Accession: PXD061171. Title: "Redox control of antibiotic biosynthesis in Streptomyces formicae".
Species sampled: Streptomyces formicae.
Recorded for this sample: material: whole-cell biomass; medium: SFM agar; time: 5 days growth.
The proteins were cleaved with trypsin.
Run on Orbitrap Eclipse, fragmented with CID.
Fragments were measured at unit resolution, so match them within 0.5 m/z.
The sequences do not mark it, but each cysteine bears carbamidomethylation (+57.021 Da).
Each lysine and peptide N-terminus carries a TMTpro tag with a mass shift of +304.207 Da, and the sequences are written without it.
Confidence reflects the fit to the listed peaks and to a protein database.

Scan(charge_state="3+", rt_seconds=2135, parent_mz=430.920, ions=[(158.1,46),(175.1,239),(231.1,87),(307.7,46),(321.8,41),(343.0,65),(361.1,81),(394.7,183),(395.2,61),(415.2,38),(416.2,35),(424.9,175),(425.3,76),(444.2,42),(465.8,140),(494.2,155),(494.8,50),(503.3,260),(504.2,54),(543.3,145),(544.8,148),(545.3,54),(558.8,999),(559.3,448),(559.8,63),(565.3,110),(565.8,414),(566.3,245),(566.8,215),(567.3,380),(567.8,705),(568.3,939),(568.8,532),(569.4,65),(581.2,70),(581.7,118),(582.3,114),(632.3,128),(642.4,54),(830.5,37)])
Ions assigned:
- y1-17, 158.1
- y1, 175.1
- b1^2, 231.1
- y6-18^2, 307.7
- y3-18, 343.0
- y3, 361.1
- b4^2, 394.7
- y4-17, 415.2
- prec-18^3, 424.9
- b6^2, 465.8
- b7^2, 494.2
- y5, 503.3
- y5 13C, 504.2
- b2-17, 543.3
- b8^2, 558.8
- y6, 632.3
- b3-17, 642.4
- y8, 830.5
Rank 1: RVVEAAGER
How sure: 0.99
Molecular formula: C48[13C]7H96N16[15N]2O17
Calculated monoisotopic mass: 1289.7376 Da
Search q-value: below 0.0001
Protein: Mannose-1-phosphate guanylyltransferase / Phosphomannomutase (KY5_1117c, A0A291Q3S1)
Position in protein: 766-774
Species: Streptomyces formicae
Precursor neutral mass: 1289.738 Da
Order not fixed by the main ion series: none